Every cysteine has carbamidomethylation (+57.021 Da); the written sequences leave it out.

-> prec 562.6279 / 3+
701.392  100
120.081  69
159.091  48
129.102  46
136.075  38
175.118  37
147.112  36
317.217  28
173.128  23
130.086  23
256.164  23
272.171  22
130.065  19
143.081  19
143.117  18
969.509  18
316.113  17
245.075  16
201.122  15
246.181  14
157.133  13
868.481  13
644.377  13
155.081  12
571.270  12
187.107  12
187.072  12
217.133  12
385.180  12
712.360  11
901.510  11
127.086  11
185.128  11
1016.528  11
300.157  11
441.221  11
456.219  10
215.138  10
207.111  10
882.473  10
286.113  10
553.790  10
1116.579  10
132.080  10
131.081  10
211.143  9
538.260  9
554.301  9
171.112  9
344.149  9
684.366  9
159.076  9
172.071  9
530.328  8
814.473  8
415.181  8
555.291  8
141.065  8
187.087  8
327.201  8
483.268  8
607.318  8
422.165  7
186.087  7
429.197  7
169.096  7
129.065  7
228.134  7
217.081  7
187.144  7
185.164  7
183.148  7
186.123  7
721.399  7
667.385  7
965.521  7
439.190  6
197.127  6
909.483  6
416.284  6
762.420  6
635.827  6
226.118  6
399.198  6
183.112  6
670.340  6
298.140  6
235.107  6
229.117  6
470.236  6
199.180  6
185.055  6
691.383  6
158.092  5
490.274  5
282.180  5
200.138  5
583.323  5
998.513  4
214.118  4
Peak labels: 147.112 y1, 246.181 y2, 317.217 y3, 416.284 y4, 530.328 y5, 644.377 y6, 701.392 y7, 814.473 y8, 901.510 y9, 1016.528 y10, 143.081 b2, 256.164 b3, 327.201 b4, 571.270 b6, 670.340 b7, 129.102 y1-H2O, 130.086 y1-NH3, 684.366 y7-NH3, 286.113 GNN internal, 316.113 ADE internal, 385.180 GNNV internal, 399.198 IGNN internal, 415.181 ADEV internal, 429.197 LADE internal
Best hit: AALADEVDSIGNNVAVK
Certainty: 99%
Mods: none; Formula: C71H120N20O27; Matched intensity: 34%; Cleavages seen: 14 of 16; From protein: Transmembrane protein (PHATRDRAFT_46395, B7G128); Protein positions: 63-79; Measured neutral mass: 1684.862 Da

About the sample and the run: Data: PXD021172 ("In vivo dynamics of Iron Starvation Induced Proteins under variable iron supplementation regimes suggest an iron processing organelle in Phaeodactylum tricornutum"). The biological material was derived from Phaeodactylum tricornutum. Experimental condition: material: cells. The digesting enzyme was trypsin. Measurements were performed with Q Exactive Plus as the instrument.